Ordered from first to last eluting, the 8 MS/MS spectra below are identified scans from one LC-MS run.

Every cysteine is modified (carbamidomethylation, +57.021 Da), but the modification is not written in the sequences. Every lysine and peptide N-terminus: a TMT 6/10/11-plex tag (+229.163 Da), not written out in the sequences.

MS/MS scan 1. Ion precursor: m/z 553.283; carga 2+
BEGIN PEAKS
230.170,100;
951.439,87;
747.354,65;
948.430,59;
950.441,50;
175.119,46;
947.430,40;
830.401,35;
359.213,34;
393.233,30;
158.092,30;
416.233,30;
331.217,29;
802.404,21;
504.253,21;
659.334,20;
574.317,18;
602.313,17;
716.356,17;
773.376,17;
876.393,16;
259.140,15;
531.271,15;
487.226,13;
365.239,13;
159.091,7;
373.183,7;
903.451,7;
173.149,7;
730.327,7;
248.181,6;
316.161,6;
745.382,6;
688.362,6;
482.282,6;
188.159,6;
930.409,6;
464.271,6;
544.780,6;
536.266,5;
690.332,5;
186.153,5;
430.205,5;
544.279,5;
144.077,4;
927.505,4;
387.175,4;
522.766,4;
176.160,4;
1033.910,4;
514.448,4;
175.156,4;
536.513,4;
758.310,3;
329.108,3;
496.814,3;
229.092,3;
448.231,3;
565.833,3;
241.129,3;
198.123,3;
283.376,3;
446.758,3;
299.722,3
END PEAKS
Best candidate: EGWGGGGTR (confidence 99%)
Chemical formula: C44[13C]4H73N14[15N]O15 | Backbone bonds with an ion: 8 of 8 | From protein: Unconventional myosin-If (MYO1F, O00160) | Residues the ladder does not order: none
Fragment annotation:
m/z 158.092: y1-NH3
m/z 159.091: immonium W
m/z 175.119: y1
m/z 229.092: internal-GGGG
m/z 230.170: tag ion
m/z 259.140: y2-NH3
m/z 316.161: y3-NH3
m/z 331.217: a1
m/z 359.213: b1
m/z 373.183: y4-NH3
m/z 416.233: b2
m/z 430.205: y5-NH3
m/z 487.226: y6-NH3
m/z 504.253: y6
m/z 544.279: precursor-H2O^2+
m/z 544.780: precursor-H2O^2+ M+1
m/z 574.317: a3
m/z 602.313: b3
m/z 659.334: b4
m/z 688.362: a5
m/z 690.332: y7
m/z 716.356: b5
m/z 730.327: y8-NH3
m/z 745.382: a6
m/z 747.354: y8
m/z 773.376: b6
m/z 802.404: a7
m/z 830.401: b7

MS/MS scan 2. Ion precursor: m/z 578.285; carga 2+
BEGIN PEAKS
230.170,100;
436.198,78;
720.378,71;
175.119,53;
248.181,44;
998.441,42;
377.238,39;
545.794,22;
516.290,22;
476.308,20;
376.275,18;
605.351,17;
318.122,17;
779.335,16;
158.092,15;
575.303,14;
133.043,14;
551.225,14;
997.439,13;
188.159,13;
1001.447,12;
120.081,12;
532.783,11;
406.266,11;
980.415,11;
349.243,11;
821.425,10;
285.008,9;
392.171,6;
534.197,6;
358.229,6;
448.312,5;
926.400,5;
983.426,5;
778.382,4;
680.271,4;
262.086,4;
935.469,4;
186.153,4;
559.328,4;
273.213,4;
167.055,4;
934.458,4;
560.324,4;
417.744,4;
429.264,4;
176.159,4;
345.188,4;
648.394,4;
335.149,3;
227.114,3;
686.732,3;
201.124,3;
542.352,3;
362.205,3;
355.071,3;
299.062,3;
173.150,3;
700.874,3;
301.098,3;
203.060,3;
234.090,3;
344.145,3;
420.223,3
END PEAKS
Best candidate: FVEDTCR (confidence 99%)
Chemical formula: C46[13C]4H79N12[15N]O16S | Backbone bonds with an ion: 6 of 6 | From protein: Protein unc-13 homolog D (UNC13D, Q70J99) | Residues the ladder does not order: none
Fragment annotation:
m/z 120.081: immonium F
m/z 133.043: immonium C(cam)
m/z 158.092: y1-NH3
m/z 175.119: y1
m/z 230.170: tag ion
m/z 234.090: internal-TC-CO
m/z 262.086: internal-TC
m/z 318.122: y2-NH3
m/z 335.149: y2
m/z 344.145: internal-VED
m/z 349.243: a1
m/z 377.238: b1
m/z 436.198: y3
m/z 448.312: a2
m/z 476.308: b2
m/z 534.197: y4-NH3
m/z 551.225: y4
m/z 605.351: b3
m/z 680.271: y5
m/z 720.378: b4
m/z 779.335: y6
m/z 821.425: b5

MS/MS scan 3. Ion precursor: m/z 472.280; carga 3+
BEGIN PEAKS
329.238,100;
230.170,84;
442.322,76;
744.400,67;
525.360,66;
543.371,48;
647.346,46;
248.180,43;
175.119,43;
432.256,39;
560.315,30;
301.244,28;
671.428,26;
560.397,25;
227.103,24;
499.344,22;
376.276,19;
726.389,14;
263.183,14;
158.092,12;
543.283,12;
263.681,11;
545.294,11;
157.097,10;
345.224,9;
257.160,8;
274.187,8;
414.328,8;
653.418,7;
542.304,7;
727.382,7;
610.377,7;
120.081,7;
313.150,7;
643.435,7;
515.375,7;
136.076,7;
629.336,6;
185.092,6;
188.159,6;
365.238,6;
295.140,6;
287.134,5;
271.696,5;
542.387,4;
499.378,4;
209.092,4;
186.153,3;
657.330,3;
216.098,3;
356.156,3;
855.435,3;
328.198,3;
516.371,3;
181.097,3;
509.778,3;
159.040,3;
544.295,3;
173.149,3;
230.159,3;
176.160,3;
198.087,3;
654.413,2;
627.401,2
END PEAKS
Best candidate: VLTQPSQSAVR (confidence 99%)
Chemical formula: C58[13C]4H108N17[15N]O19 | Backbone bonds with an ion: 10 of 10 | From protein: Conserved oligomeric Golgi complex subunit 5 (COG5, Q9UP83) | Residues the ladder does not order: none
Fragment annotation:
m/z 157.097: internal-PS-CO
m/z 158.092: y1-NH3
m/z 175.119: y1
m/z 185.092: internal-PS
m/z 198.087: internal-SQ-H2O
m/z 216.098: internal-SQ
m/z 230.170: tag ion
m/z 257.160: y2-NH3
m/z 274.187: y2
m/z 287.134: internal-QSA
m/z 295.140: internal-QPS-H2O
m/z 301.244: a1
m/z 313.150: internal-QPS
m/z 328.198: y3-NH3
m/z 329.238: b1
m/z 345.224: y3
m/z 414.328: a2
m/z 432.256: y4
m/z 442.322: b2
m/z 515.375: a3
m/z 525.360: b3-H2O
m/z 542.304: y5-H2O
m/z 543.283: y5-NH3
m/z 543.371: b3
m/z 560.315: y5
m/z 629.336: y6-H2O
m/z 643.435: a4
m/z 647.346: y6
m/z 653.418: b4-H2O
m/z 671.428: b4
m/z 726.389: y7-H2O
m/z 744.400: y7
m/z 855.435: y8-NH3

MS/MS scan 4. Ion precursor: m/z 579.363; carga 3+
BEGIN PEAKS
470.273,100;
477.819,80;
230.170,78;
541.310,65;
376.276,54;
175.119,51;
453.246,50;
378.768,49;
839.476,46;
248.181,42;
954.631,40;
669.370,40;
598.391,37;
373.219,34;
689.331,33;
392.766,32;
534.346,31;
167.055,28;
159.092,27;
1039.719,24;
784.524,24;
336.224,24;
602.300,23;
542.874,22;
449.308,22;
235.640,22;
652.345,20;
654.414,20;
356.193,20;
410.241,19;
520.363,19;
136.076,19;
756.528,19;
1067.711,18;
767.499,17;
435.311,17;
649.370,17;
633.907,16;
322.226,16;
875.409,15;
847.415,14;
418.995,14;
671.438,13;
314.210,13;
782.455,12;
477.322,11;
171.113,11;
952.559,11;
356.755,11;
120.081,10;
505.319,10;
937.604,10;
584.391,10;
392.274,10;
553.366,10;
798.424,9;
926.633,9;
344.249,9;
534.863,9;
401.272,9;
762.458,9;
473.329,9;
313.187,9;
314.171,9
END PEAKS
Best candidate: RLATLLGLQAPPTR (confidence 99%)
Chemical formula: C75[13C]4H139N22[15N]O20 | Backbone bonds with an ion: 9 of 13 | From protein: Eukaryotic translation initiation factor 3 subunit A (EIF3A, Q14152) | Residues the ladder does not order: R1-T4, P12-T13
Fragment annotation:
m/z 171.113: internal-LG
m/z 175.119: y1
m/z 230.170: tag ion
m/z 235.640: y4^2+
m/z 313.187: internal-LQA
m/z 336.224: b4^2+
m/z 356.193: y3-NH3
m/z 373.219: y3
m/z 392.766: b5^2+
m/z 410.241: internal-LQAP
m/z 449.308: b6^2+
m/z 453.246: y4-NH3
m/z 470.273: y4
m/z 477.819: b7^2+
m/z 541.310: y5
m/z 553.366: b3-NH3
m/z 598.391: b9^2+
m/z 633.907: b10^2+
m/z 652.345: y6-NH3
m/z 654.414: b4-NH3
m/z 669.370: y6
m/z 671.438: b4
m/z 756.528: a5
m/z 767.499: b5-NH3
m/z 782.455: y7
m/z 784.524: b5
m/z 839.476: y8
m/z 926.633: a7
m/z 937.604: b7-NH3
m/z 952.559: y9
m/z 954.631: b7
m/z 1039.719: a8
m/z 1067.711: b8

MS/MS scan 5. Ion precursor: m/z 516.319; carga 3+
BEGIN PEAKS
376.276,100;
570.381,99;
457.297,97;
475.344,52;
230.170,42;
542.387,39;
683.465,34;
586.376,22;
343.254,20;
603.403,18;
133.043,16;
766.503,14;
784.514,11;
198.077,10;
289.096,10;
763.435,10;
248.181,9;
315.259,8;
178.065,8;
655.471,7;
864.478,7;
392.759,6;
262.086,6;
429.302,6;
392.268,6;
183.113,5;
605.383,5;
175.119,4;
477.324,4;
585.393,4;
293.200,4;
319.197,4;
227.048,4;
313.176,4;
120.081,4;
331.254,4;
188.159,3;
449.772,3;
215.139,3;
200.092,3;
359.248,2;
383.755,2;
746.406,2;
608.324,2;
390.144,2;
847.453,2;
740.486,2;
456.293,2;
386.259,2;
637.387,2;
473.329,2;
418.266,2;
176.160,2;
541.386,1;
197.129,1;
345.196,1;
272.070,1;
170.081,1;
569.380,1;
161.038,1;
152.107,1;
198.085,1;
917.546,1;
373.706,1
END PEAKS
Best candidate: LNLLTCQVK (confidence 99%)
Chemical formula: C63[13C]8H125N15[15N]2O18S | Backbone bonds with an ion: 8 of 8 | Residues the ladder does not order: none
Fragment annotation:
m/z 133.043: immonium C(cam)
m/z 197.129: internal-LT-H2O
m/z 215.139: internal-LT
m/z 230.170: tag ion
m/z 262.086: internal-TC
m/z 289.096: internal-CQ
m/z 315.259: a1
m/z 343.254: b1
m/z 359.248: y1-NH3
m/z 373.706: y4-NH3^2+
m/z 376.276: y1
m/z 390.144: internal-TCQ
m/z 429.302: a2
m/z 457.297: b2
m/z 475.344: y2
m/z 542.387: a3
m/z 570.381: b3
m/z 585.393: y3-H2O
m/z 586.376: y3-NH3
m/z 603.403: y3
m/z 655.471: a4
m/z 683.465: b4
m/z 746.406: y4-NH3
m/z 763.435: y4
m/z 766.503: b5-H2O
m/z 784.514: b5
m/z 847.453: y5-NH3
m/z 864.478: y5

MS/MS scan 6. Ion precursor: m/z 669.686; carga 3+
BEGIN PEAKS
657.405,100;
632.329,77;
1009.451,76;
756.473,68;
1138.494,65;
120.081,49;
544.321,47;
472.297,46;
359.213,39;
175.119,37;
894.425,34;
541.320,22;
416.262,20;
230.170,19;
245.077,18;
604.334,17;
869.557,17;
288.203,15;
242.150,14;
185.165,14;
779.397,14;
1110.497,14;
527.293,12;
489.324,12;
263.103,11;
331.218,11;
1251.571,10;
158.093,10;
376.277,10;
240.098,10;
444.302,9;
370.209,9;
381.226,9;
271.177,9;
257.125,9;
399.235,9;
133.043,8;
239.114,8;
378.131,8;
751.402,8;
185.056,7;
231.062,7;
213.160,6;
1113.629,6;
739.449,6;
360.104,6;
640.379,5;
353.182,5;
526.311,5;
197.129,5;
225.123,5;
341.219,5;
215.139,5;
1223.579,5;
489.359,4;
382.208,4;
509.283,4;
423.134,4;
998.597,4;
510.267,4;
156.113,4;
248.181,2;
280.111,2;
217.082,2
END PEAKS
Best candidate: ELCFDDELVLQQLR (confidence 99%)
Chemical formula: C85[13C]4H144N21[15N]O28S | Backbone bonds with an ion: 13 of 13 | From protein: Unconventional myosin-IXb (MYO9B, Q13459) | Residues the ladder does not order: none
Fragment annotation:
m/z 120.081: immonium F
m/z 133.043: immonium C(cam)
m/z 158.093: y1-NH3
m/z 175.119: y1
m/z 185.165: internal-LV-CO
m/z 213.160: internal-LV
m/z 217.082: internal-DE-CO
m/z 230.170: tag ion
m/z 231.062: internal-DD
m/z 242.150: internal-LQ
m/z 245.077: internal-DE
m/z 257.125: internal-QQ
m/z 263.103: internal-FD
m/z 271.177: y2-NH3
m/z 288.203: y2
m/z 331.218: a1
m/z 341.219: internal-VLQ
m/z 359.213: b1
m/z 360.104: internal-DDE
m/z 370.209: internal-LQQ
m/z 378.131: internal-FDD
m/z 399.235: y3-NH3
m/z 416.262: y3
m/z 423.134: internal-CFD
m/z 444.302: a2
m/z 472.297: b2
m/z 526.311: y4-H2O
m/z 527.293: y4-NH3
m/z 544.321: y4
m/z 604.334: a3
m/z 632.329: b3
m/z 640.379: y5-NH3
m/z 657.405: y5
m/z 739.449: y6-NH3
m/z 751.402: a4
m/z 756.473: y6
m/z 779.397: b4
m/z 869.557: y7
m/z 894.425: b5
m/z 998.597: y8
m/z 1009.451: b6
m/z 1110.497: a7
m/z 1113.629: y9
m/z 1138.494: b7
m/z 1223.579: a8
m/z 1251.571: b8

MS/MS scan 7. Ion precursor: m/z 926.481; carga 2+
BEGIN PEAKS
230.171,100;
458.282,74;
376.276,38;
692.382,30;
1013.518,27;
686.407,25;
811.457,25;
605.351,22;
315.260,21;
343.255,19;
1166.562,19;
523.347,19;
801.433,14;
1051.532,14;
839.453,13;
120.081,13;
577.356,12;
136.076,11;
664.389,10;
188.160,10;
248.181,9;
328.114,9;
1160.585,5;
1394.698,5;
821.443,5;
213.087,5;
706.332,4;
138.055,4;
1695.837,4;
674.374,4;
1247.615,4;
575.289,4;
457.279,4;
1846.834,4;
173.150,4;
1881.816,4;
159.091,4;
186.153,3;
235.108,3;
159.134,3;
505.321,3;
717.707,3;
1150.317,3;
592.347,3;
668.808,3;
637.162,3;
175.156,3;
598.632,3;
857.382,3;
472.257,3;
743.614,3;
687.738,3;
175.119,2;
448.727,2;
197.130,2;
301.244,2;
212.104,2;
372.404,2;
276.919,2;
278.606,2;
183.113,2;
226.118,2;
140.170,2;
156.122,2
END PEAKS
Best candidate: LDFSFPDDYFK (confidence 99%)
Chemical formula: C84[13C]8H128N14[15N]2O24 | Backbone bonds with an ion: 9 of 10 | From protein: Triple functional domain protein (TRIO, O75962) | Residues the ladder does not order: P6-D7
Fragment annotation:
m/z 120.081: immonium F
m/z 136.076: immonium Y
m/z 213.087: internal-PD
m/z 230.171: tag ion
m/z 235.108: internal-FS
m/z 315.260: a1
m/z 328.114: internal-PDD
m/z 343.255: b1
m/z 376.276: y1
m/z 458.282: b2
m/z 523.347: y2
m/z 577.356: a3
m/z 605.351: b3
m/z 664.389: a4
m/z 674.374: b4-H2O
m/z 686.407: y3
m/z 692.382: b4
m/z 801.433: y4
m/z 811.457: a5
m/z 821.443: b5-H2O
m/z 839.453: b5
m/z 1013.518: y6
m/z 1051.532: b7
m/z 1160.585: y7
m/z 1166.562: b8
m/z 1247.615: y8
m/z 1394.698: y9

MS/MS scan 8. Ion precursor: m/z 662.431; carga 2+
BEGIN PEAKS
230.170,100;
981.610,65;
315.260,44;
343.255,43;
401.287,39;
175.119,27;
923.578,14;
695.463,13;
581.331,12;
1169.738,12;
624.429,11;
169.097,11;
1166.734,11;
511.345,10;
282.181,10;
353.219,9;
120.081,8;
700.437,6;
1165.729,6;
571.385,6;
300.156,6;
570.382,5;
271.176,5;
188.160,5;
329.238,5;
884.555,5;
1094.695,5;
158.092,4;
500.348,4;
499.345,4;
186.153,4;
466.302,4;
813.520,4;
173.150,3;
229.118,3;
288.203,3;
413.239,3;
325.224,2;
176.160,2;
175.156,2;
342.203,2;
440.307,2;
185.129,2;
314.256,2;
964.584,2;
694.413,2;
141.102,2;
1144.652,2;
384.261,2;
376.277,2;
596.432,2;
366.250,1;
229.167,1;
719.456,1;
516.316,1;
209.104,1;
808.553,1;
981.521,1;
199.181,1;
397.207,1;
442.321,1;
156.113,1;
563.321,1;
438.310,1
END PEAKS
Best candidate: LPAIALDLLR (confidence 99%)
Chemical formula: C59[13C]4H111N14[15N]O15 | Backbone bonds with an ion: 9 of 9 | From protein: Myb-binding protein 1A (MYBBP1A, Q9BQG0) | Residues the ladder does not order: none
Fragment annotation:
m/z 141.102: internal-PA-CO
m/z 158.092: y1-NH3
m/z 169.097: internal-PA
m/z 175.119: y1
m/z 185.129: internal-AI
m/z 229.118: internal-LD
m/z 230.170: tag ion
m/z 271.176: y2-NH3
m/z 282.181: internal-PAI
m/z 288.203: y2
m/z 300.156: internal-ALD
m/z 315.260: a1
m/z 342.203: internal-LDL
m/z 343.255: b1
m/z 353.219: internal-PAIA
m/z 384.261: y3-NH3
m/z 401.287: y3
m/z 413.239: internal-IALD
m/z 440.307: b2
m/z 466.302: internal-PAIAL
m/z 511.345: b3
m/z 516.316: y4
m/z 581.331: internal-PAIALD
m/z 596.432: a4
m/z 624.429: b4
m/z 695.463: b5
m/z 700.437: y6
m/z 808.553: b6
m/z 813.520: y7
m/z 884.555: y8
m/z 923.578: b7
m/z 964.584: y9-NH3
m/z 981.610: y9

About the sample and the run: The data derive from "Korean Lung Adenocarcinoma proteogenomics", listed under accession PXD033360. This one is from Homo sapiens. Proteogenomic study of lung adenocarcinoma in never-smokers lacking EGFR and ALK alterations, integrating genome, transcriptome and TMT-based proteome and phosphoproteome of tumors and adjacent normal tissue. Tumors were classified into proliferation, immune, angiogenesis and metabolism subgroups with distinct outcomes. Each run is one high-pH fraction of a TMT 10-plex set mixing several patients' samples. Sample details: material: lung tissue; clinical group: never-smoker lung adenocarcinoma without EGFR or ALK alteration; extract: tryptic peptides, high-pH reversed-phase fraction, global proteome; fraction: 5. Cleavage enzyme: trypsin. Acquired on Q Exactive with HCD.